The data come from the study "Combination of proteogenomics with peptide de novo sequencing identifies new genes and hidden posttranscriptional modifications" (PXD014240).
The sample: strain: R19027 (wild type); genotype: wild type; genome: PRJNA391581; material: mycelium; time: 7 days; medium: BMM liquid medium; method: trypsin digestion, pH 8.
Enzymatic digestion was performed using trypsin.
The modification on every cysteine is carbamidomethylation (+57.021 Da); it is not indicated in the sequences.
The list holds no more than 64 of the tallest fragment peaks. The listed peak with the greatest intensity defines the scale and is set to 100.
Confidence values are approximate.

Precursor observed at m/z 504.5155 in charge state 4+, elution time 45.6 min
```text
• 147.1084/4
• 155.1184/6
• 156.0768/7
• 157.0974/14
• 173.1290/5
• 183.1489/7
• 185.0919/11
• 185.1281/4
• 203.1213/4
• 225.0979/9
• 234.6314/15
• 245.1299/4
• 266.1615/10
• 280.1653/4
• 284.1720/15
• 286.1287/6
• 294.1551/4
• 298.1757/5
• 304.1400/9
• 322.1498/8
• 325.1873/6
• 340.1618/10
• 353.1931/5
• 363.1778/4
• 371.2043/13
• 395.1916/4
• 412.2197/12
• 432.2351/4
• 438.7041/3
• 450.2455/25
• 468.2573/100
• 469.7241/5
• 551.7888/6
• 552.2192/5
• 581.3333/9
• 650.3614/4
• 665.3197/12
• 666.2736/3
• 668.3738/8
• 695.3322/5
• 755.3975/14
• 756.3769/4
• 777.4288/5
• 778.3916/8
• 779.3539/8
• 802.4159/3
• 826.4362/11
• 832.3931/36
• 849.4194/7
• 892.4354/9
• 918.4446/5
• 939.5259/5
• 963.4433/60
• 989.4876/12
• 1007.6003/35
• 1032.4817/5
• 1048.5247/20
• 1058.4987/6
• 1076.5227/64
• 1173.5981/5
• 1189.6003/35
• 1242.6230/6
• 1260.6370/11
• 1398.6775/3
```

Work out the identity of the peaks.
y4 468.2573 | b10 1076.5227 | b9 963.4433 | b8 832.3931 | b11 1189.6003 | y4-H2O 450.2455 | a10 1048.5247 | y2 284.1720 | y4(2+) 234.6314 | a2 157.0974 | y7 755.3975 | y3 371.2043 | b4 412.2197 | b12 1260.6370 | y8 826.4362 | b2 185.0919 | y2-H2O 266.1615 | y5 581.3333 | int. SH 225.0979 | int. PSH-H2O 304.1400 | y6 668.3738 | int. PSH 322.1498 | b12-H2O 1242.6230 | b10-H2O 1058.4987 | int. PIN 325.1873 | b3 298.1757 | int. PADHM 552.2192 | y9 939.5259 | b7 695.3322 | y3-H2O 353.1931 | int. MI 245.1299 | b3-H2O 280.1653 | b4-NH3 395.1916 | y6-H2O 650.3614 | int. LA 185.1281 | y15(2+) 802.4159

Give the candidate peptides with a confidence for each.
SPINPADHMILASSLPSHK
Assignment confidence: 98%
Runners-up: nothing close